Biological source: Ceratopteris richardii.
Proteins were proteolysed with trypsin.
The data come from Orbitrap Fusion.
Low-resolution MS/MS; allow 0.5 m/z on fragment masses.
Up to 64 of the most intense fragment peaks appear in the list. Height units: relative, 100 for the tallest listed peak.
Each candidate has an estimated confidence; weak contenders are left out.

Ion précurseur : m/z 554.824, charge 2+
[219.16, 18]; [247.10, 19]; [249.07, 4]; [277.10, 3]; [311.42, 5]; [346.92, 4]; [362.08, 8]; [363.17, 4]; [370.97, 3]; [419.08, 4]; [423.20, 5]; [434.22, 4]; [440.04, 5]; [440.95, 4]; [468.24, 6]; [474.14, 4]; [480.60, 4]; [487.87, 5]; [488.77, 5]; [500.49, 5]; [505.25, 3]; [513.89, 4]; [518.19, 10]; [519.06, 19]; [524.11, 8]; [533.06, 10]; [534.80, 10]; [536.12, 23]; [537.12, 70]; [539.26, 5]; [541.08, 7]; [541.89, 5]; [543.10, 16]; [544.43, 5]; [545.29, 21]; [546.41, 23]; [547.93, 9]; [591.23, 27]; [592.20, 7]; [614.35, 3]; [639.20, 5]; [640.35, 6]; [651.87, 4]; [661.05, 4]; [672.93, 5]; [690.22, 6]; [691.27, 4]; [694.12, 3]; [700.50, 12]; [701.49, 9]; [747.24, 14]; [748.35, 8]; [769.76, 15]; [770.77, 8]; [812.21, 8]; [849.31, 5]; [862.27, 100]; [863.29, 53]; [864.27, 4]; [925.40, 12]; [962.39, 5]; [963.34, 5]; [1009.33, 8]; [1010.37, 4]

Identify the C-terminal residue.
Lysine, symbol K.

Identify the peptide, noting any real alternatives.
VFDGVFALLK (0.99)

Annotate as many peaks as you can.
219.16 a2, 247.10 b2, 362.08 b3, 419.08 b4, 518.19 b5, 591.23 y5, 592.20 y5 13C, 690.22 y6, 747.24 y7, 748.35 y7 13C, 849.31 b8, 862.27 y8, 863.29 y8 13C, 962.39 b9, 1009.33 y9, 1010.37 y9 13C

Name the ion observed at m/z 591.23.
The ion observed at m/z 591.23 is y5. It represents the last 5 residues (FALLK), charge 1+.